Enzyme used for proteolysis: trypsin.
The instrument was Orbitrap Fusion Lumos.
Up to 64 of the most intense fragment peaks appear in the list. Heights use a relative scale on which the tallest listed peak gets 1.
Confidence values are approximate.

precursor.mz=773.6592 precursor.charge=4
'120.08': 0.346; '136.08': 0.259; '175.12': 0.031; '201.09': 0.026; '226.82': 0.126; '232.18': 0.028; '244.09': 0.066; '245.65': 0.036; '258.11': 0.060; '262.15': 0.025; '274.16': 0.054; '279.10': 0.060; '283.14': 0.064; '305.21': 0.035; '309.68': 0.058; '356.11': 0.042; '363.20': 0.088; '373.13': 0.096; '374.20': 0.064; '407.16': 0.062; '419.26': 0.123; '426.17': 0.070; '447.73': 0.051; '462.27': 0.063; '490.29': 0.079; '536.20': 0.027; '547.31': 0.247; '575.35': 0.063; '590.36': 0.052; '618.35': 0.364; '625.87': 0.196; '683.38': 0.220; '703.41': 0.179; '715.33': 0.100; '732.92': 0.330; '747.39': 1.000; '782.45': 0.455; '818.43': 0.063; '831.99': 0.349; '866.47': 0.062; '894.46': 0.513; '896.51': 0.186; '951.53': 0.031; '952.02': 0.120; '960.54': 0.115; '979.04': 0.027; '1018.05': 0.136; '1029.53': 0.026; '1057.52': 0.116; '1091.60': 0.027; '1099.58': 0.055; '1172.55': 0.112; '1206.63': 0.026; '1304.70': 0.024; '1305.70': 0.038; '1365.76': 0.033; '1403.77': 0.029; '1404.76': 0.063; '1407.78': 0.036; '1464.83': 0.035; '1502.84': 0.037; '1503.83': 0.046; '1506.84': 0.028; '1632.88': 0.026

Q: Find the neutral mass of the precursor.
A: Neutral mass: 3090.608 Da; formula: (m/z − 1.00728) × 4.

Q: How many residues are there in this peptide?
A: Number of residues: 22.

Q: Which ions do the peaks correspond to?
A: y(1) at 175.12, y(2) at 262.15, y(3) at 363.20, y(4) at 462.27, y(5) at 575.35, y(6) at 703.41, y(7) at 818.43, y(8)++ at 625.87, y(9) at 1365.76, y(9)++ at 683.38, y(10) at 1464.83, y(10)++ at 732.92, y(11)++ at 782.45, y(12)++ at 831.99, y(13)++ at 896.51, y(14)++ at 960.54, y(15)++ at 1018.05, y(16)++ at 1099.58, b(1) at 419.26, b(2) at 490.29, b(3) at 547.31, b(4) at 618.35, b(5) at 747.39, b(6) at 894.46, b(7) at 1057.52, b(8) at 1172.55, y(14)-H2O++ at 951.53, y(14)-NH3++ at 952.02, a(4) at 590.36, a(6) at 866.47, a(7) at 1029.53, int AE at 201.09, int DQ at 244.09, int QE at 258.11, int YD at 279.10, int DQE at 373.13, int YDQ at 407.16, int FYD at 426.17, int YDQE at 536.20, imm F at 120.08, imm Y at 136.08, whole tag at 305.21

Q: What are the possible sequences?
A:
1) [TMTpro]-NAGAEFYDQEVVVDK[TMTpro]DQLVTSR (prob. 99%)

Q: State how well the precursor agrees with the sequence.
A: The calculated m/z equals 773.6602; accordingly, the error equals -1.4 ppm.